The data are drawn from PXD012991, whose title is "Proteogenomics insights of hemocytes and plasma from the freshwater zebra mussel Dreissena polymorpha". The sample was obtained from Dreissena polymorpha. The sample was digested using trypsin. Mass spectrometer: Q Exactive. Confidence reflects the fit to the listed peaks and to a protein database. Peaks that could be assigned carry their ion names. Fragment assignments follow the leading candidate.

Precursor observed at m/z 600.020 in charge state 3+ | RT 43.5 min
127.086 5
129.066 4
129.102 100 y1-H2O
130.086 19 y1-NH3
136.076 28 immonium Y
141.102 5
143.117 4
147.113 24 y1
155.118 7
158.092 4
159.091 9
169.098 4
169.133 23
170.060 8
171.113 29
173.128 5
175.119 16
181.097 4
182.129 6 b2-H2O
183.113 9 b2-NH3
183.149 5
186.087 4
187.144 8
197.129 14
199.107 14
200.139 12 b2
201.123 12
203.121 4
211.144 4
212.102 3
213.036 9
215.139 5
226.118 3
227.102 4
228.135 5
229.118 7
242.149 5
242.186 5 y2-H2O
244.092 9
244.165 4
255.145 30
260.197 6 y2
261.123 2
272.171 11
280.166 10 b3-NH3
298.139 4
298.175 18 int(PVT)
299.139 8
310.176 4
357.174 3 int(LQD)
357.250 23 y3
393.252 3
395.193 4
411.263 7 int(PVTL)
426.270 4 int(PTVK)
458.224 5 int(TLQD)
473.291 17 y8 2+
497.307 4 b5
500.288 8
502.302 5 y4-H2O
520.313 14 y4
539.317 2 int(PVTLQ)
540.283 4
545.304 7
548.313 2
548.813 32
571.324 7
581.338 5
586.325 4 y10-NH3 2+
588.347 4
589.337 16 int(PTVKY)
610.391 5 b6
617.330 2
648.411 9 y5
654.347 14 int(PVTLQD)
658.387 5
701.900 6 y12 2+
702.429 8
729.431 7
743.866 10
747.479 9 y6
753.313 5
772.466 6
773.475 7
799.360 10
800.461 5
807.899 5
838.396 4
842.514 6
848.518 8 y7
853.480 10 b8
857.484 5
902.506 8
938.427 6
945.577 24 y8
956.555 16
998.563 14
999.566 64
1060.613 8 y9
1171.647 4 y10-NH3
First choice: KAPVTLQDPTVKYPLK [99%]
Theoretical neutral mass: 1797.0400 Da
Bond coverage: 13 of 15
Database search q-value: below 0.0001
Residues whose order the peaks leave open: K1-A2, P3-V4